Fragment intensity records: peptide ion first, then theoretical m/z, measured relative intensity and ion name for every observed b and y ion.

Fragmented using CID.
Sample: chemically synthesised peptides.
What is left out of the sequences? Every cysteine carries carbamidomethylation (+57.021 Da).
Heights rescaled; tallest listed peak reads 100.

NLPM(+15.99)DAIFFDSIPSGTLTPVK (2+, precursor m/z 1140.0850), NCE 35
343.23 ; intensité 2 (y3) | 444.28 ; intensité 2 (y4) | 557.37 ; intensité 2 (y5) | 658.29 ; intensité 4 (b6) | 715.43 ; intensité 2 (y7) | 754.90 ; intensité 2 (y14^2) |
771.37 ; intensité 11 (b7) | 802.47 ; intensité 1 (y8) | 899.52 ; intensité 71 (y9) | 918.44 ; intensité 6 (b8) | 1012.60 ; intensité 7 (y10) | 1026.52 ; intensité 100 (y19^2) |
1065.51 ; intensité 8 (b9) | 1083.06 ; intensité 3 (y20^2) | 1099.64 ; intensité 14 (y11) | 1180.53 ; intensité 3 (b10) | 1214.66 ; intensité 16 (y12) | 1267.57 ; intensité 3 (b11) |
1361.73 ; intensité 16 (y13) | 1380.65 ; intensité 13 (b12) | 1508.80 ; intensité 30 (y14) | 1621.76 ; intensité 7 (b15) | 1692.92 ; intensité 3 (y16) | 1807.95 ; intensité 1 (y17) |
1936.94 ; intensité 3 (b18)

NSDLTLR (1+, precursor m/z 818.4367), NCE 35
288.20 ; intensité 2 (y2) | 317.11 ; intensité 3 (b3) | 389.25 ; intensité 3 (y3) | 430.19 ; intensité 2 (b4) | 502.33 ; intensité 100 (y4) | 531.24 ; intensité 4 (b5) |
617.36 ; intensité 7 (y5) | 644.33 ; intensité 2 (b6) | 704.39 ; intensité 2 (y6)

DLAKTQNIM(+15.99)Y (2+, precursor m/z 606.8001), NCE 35
182.08 ; intensité 3 (y1) | 229.12 ; intensité 17 (b2) | 265.15 ; intensité 11 (b5^2) | 300.16 ; intensité 14 (b3) | 329.12 ; intensité 68 (y2) | 428.25 ; intensité 14 (b4) |
442.20 ; intensité 29 (y3) | 457.23 ; intensité 3 (y7^2) | 492.74 ; intensité 9 (y8^2) | 516.26 ; intensité 93 (b9^2) | 529.30 ; intensité 7 (b5) | 549.29 ; intensité 3 (y9^2) |
556.24 ; intensité 26 (y4) | 657.36 ; intensité 32 (b6) | 684.30 ; intensité 7 (y5) | 771.40 ; intensité 24 (b7) | 785.35 ; intensité 33 (y6) | 884.48 ; intensité 100 (b8) |
913.44 ; intensité 24 (y7) | 984.48 ; intensité 33 (y8) | 1031.52 ; intensité 20 (b9)

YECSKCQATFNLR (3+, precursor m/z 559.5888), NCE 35
201.63 ; intensité 5 (y3^2) | 293.11 ; intensité 16 (b2) | 402.25 ; intensité 3 (y3) | 425.23 ; intensité 2 (y7^2) | 453.14 ; intensité 5 (b3) | 478.68 ; intensité 4 (b7^2) |
505.25 ; intensité 7 (y8^2) | 514.20 ; intensité 7 (b8^2) | 540.18 ; intensité 6 (b4) | 549.31 ; intensité 12 (y4) | 569.30 ; intensité 2 (y9^2) | 612.81 ; intensité 16 (y10^2) |
650.36 ; intensité 18 (y5) | 668.27 ; intensité 2 (b5) | 692.83 ; intensité 100 (y11^2) | 721.40 ; intensité 8 (y6) | 757.35 ; intensité 9 (y12^2) | 828.30 ; intensité 1 (b6) |
1027.40 ; intensité 1 (b8)

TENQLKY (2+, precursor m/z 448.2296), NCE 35
182.08 ; intensité 67 (y1) | 231.10 ; intensité 40 (b2) | 310.18 ; intensité 32 (y2) | 333.18 ; intensité 3 (y5^2) | 345.14 ; intensité 3 (b3) | 357.69 ; intensité 16 (b6^2) |
397.71 ; intensité 6 (y6^2) | 423.26 ; intensité 15 (y3) | 473.20 ; intensité 10 (b4) | 551.32 ; intensité 10 (y4) | 586.28 ; intensité 59 (b5) | 665.36 ; intensité 100 (y5) |
714.38 ; intensité 67 (b6) | 794.40 ; intensité 3 (y6)

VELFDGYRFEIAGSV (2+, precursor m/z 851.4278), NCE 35
262.14 ; intensité 3 (y3) | 333.18 ; intensité 11 (y4) | 342.20 ; intensité 5 (b3) | 439.74 ; intensité 2 (y8^2) | 446.26 ; intensité 15 (y5) | 489.27 ; intensité 3 (b4) |
490.75 ; intensité 2 (b8^2) | 521.27 ; intensité 2 (y9^2) | 549.78 ; intensité 3 (y10^2) | 564.28 ; intensité 2 (b9^2) | 575.30 ; intensité 7 (y6) | 604.30 ; intensité 12 (b5) |
607.30 ; intensité 4 (y11^2) | 628.80 ; intensité 6 (b10^2) | 661.32 ; intensité 6 (b6) | 680.83 ; intensité 2 (y12^2) | 685.34 ; intensité 27 (b11^2) | 720.86 ; intensité 34 (b12^2) |
722.37 ; intensité 15 (y7) | 737.37 ; intensité 33 (y13^2) | 749.37 ; intensité 33 (b13^2) | 792.89 ; intensité 100 (b14^2) | 801.89 ; intensité 8 (y14^2) | 824.38 ; intensité 19 (b7) |
878.47 ; intensité 22 (y8) | 980.48 ; intensité 21 (b8) | 1041.54 ; intensité 5 (y9) | 1098.56 ; intensité 19 (y10) | 1127.55 ; intensité 11 (b9) | 1213.58 ; intensité 16 (y11) |
1256.59 ; intensité 34 (b10) | 1360.65 ; intensité 9 (y12) | 1369.68 ; intensité 64 (b11) | 1440.72 ; intensité 27 (b12) | 1473.74 ; intensité 4 (y13) | 1497.74 ; intensité 3 (b13)

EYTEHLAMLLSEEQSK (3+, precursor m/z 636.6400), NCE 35
234.14 ; intensité 3 (y2) | 330.63 ; intensité 5 (b5^2) | 354.16 ; intensité 5 (y6^2) | 362.20 ; intensité 4 (y3) | 410.71 ; intensité 14 (y7^2) | 422.70 ; intensité 1 (b7^2) |
467.25 ; intensité 6 (y8^2) | 488.22 ; intensité 5 (b8^2) | 491.25 ; intensité 16 (y4) | 523.20 ; intensité 1 (b4) | 532.77 ; intensité 5 (y9^2) | 544.76 ; intensité 24 (b9^2) |
601.30 ; intensité 67 (b10^2) | 620.29 ; intensité 30 (y5) | 624.83 ; intensité 74 (y11^2) | 644.82 ; intensité 2 (b11^2) | 707.32 ; intensité 100 (y6) | 709.34 ; intensité 8 (b12^2) |
773.86 ; intensité 9 (b13^2) | 808.40 ; intensité 6 (y14^2) | 820.40 ; intensité 30 (y7) | 837.89 ; intensité 13 (b14^2) | 844.38 ; intensité 3 (b7) | 881.40 ; intensité 11 (b15^2) |
933.49 ; intensité 4 (y8) | 975.42 ; intensité 9 (b8) | 1064.53 ; intensité 2 (y9) | 1088.51 ; intensité 13 (b9) | 1201.59 ; intensité 3 (b10)

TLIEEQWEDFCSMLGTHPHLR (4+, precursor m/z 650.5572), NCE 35
215.14 ; intensité 7 (b2) | 288.20 ; intensité 2 (y2) | 310.85 ; intensité 1 (y8^3) | 328.22 ; intensité 4 (b3) | 330.19 ; intensité 2 (y5^2) | 354.53 ; intensité 2 (y9^3) |
383.54 ; intensité 1 (y10^3) | 409.23 ; intensité 14 (y7^2) | 425.26 ; intensité 2 (y3) | 436.88 ; intensité 13 (y11^3) | 457.27 ; intensité 8 (b4) | 465.77 ; intensité 16 (y8^2) |
485.90 ; intensité 12 (y12^3) | 522.31 ; intensité 11 (y4) | 524.25 ; intensité 14 (y13^3) | 531.29 ; intensité 11 (y9^2) | 567.26 ; intensité 9 (y14^3) | 574.80 ; intensité 26 (y10^2) |
586.31 ; intensité 9 (b5) | 629.29 ; intensité 29 (y15^3) | 654.82 ; intensité 3 (y11^2) | 659.37 ; intensité 2 (y5) | 671.97 ; intensité 5 (y16^3) | 714.37 ; intensité 18 (b6) |
714.99 ; intensité 10 (y17^3) | 728.35 ; intensité 21 (y12^2) | 758.00 ; intensité 14 (y18^3) | 760.42 ; intensité 2 (y6) | 771.34 ; intensité 2 (b19^3) | 785.87 ; intensité 60 (y13^2) |
795.70 ; intensité 100 (y19^3) | 809.04 ; intensité 2 (b20^3) | 817.44 ; intensité 7 (y7) | 833.39 ; intensité 2 (y20^3) | 850.39 ; intensité 25 (y14^2) | 900.45 ; intensité 10 (b7) |
930.53 ; intensité 2 (y8) | 943.43 ; intensité 13 (y15^2) | 1007.46 ; intensité 2 (y16^2) | 1029.49 ; intensité 6 (b8) | 1039.45 ; intensité 1 (b17^2) | 1071.98 ; intensité 3 (y17^2) |
1144.52 ; intensité 11 (b9) | 1291.58 ; intensité 3 (b10)

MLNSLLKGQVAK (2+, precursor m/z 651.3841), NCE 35
218.15 ; intensité 16 (y2) | 245.13 ; intensité 11 (b2) | 315.70 ; intensité 3 (y6^2) | 317.22 ; intensité 9 (y3) | 359.17 ; intensité 13 (b3) | 400.74 ; intensité 2 (b7^2) |
428.78 ; intensité 22 (y8^2) | 429.25 ; intensité 13 (b8^2) | 445.28 ; intensité 7 (y4) | 446.21 ; intensité 16 (b4) | 472.30 ; intensité 12 (y9^2) | 493.28 ; intensité 2 (b9^2) |
502.30 ; intensité 84 (y5) | 529.32 ; intensité 64 (y10^2) | 542.81 ; intensité 17 (b10^2) | 559.29 ; intensité 21 (b5) | 578.33 ; intensité 3 (b11^2) | 585.86 ; intensité 41 (y11^2) |
630.39 ; intensité 70 (y6) | 672.37 ; intensité 14 (b6) | 743.48 ; intensité 100 (y7) | 800.47 ; intensité 6 (b7) | 856.56 ; intensité 29 (y8) | 857.49 ; intensité 23 (b8) |
943.59 ; intensité 35 (y9) | 985.55 ; intensité 15 (b9) | 1057.64 ; intensité 47 (y10) | 1084.62 ; intensité 24 (b10) | 1155.66 ; intensité 29 (b11) | 1170.72 ; intensité 3 (y11)

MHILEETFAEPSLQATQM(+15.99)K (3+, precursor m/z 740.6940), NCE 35
262.13 ; intensité 2 (y4^2) | 269.11 ; intensité 3 (b2) | 294.15 ; intensité 6 (y2) | 297.65 ; intensité 1 (y5^2) | 312.66 ; intensité 2 (b5^2) | 361.68 ; intensité 2 (y6^2) |
377.18 ; intensité 2 (b6^2) | 382.19 ; intensité 3 (b3) | 418.22 ; intensité 2 (y7^2) | 422.21 ; intensité 8 (y3) | 427.71 ; intensité 4 (b7^2) | 461.74 ; intensité 2 (y8^2) |
495.27 ; intensité 5 (b4) | 501.24 ; intensité 14 (b8^2) | 510.26 ; intensité 100 (y9^2) | 523.25 ; intensité 26 (y4) | 536.76 ; intensité 12 (b9^2) | 574.78 ; intensité 11 (y10^2) |
594.29 ; intensité 24 (y5) | 601.28 ; intensité 44 (b10^2) | 610.30 ; intensité 19 (y11^2) | 624.32 ; intensité 12 (b5) | 683.84 ; intensité 9 (y12^2) | 693.32 ; intensité 6 (b12^2) |
722.35 ; intensité 67 (y6) | 734.36 ; intensité 2 (y13^2) | 749.87 ; intensité 1 (b13^2) | 753.36 ; intensité 3 (b6) | 798.88 ; intensité 3 (y14^2) | 813.90 ; intensité 13 (b14^2) |
835.43 ; intensité 10 (y7) | 849.41 ; intensité 23 (b15^2) | 854.41 ; intensité 8 (b7) | 863.40 ; intensité 5 (y15^2) | 899.94 ; intensité 20 (b16^2) | 919.95 ; intensité 3 (y16^2) |
922.47 ; intensité 7 (y8) | 963.97 ; intensité 8 (b17^2) | 976.49 ; intensité 5 (y17^2) | 1001.48 ; intensité 16 (b8) | 1019.52 ; intensité 60 (y9) | 1037.48 ; intensité 11 (b18^2) |
1045.02 ; intensité 2 (y18^2) | 1072.51 ; intensité 12 (b9) | 1148.56 ; intensité 6 (y10) | 1201.56 ; intensité 40 (b10) | 1219.60 ; intensité 4 (y11)

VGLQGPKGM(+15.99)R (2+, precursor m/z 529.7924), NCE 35
270.18 ; intensité 11 (b3) | 379.18 ; intensité 22 (y3) | 395.21 ; intensité 22 (y7^2) | 398.24 ; intensité 22 (b4) | 451.75 ; intensité 44 (y8^2) | 480.26 ; intensité 44 (y9^2) |
604.32 ; intensité 33 (y5) | 661.35 ; intensité 100 (y6) | 680.41 ; intensité 11 (b7) | 789.40 ; intensité 22 (y7)

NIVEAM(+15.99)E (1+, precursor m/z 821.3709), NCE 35
295.10 ; intensité 14 (y2) | 327.20 ; intensité 12 (b3) | 366.13 ; intensité 32 (y3) | 456.25 ; intensité 21 (b4) | 495.18 ; intensité 33 (y4) | 527.28 ; intensité 62 (b5) |
594.24 ; intensité 81 (y5) | 674.32 ; intensité 100 (b6) | 707.33 ; intensité 5 (y6)